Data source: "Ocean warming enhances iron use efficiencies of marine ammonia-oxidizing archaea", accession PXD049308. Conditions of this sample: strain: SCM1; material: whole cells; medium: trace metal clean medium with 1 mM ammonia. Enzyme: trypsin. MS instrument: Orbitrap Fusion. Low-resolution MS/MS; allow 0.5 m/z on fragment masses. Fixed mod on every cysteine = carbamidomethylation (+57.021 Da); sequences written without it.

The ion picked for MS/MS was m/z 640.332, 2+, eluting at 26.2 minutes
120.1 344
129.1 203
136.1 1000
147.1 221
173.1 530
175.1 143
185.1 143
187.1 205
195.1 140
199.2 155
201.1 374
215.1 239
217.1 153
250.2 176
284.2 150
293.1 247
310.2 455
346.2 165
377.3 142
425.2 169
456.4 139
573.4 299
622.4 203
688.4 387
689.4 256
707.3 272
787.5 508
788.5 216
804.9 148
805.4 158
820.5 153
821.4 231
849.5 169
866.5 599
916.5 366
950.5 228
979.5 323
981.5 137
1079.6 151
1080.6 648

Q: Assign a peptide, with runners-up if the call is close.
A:
- TDLTLNFEQAK (98%)

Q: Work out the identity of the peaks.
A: y1 (147.1), y3 (346.2), y5 (622.4), y7 (849.5), y7++ (425.2), y8 (950.5), b2 (217.1), b7 (805.4), y1-H2O (129.1), y2-NH3 (201.1), b2-H2O (199.2), b7-H2O (787.5), b8-H2O (916.5), imm. F (120.1)

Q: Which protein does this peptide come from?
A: Restriction modification system DNA specificity domain (Nmar_0610, A9A377), residues 64 to 74.

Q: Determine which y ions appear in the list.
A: y1, y3, y5, y7 and y8.

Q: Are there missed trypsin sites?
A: None.